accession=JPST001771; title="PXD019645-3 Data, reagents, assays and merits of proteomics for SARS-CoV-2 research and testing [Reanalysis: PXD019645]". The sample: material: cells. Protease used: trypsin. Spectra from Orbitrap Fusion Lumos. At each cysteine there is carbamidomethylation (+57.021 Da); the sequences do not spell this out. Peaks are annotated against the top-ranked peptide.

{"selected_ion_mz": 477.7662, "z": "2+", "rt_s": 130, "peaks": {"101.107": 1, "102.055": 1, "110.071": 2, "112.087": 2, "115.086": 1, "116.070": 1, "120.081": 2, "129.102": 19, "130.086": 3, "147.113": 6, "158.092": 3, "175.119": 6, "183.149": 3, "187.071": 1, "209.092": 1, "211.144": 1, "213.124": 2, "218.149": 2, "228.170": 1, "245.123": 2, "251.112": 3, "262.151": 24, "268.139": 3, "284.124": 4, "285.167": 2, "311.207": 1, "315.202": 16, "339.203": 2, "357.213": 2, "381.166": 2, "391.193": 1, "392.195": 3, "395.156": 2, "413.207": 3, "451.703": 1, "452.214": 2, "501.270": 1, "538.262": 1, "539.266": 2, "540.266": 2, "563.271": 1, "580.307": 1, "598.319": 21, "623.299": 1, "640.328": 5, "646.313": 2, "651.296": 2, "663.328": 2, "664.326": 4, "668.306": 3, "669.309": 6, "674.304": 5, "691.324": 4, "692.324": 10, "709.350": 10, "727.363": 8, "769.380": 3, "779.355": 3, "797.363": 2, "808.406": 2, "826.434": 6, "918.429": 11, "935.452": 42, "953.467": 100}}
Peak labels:
ion	m/z
y6	598.32
y1-H2O	129.10
y3	315.20
y7-H2O	709.35
y7	727.36
y8	826.43
y1	147.11
b6	640.33
internal EPG	284.12
y1-NH3	130.09
b3	357.21
internal PGEPA	452.21
y2	218.15
b3-H2O	339.20
Imm-E	102.06
a1	101.11
b2	228.17
y5	501.27
y6-H2O	580.31
b6-NH3	623.30
b2-NH3	211.14
Peptide: KVEPGEPAK - 99%
Chemical formula: C42H71N11O14
Calculated mass: 953.5182 Da
Precursor error: -0.4 ppm
Backbone bonds with an ion: 7 of 8
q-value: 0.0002
Observed mass: 953.518 Da
Stretches of unproven order: G5-E6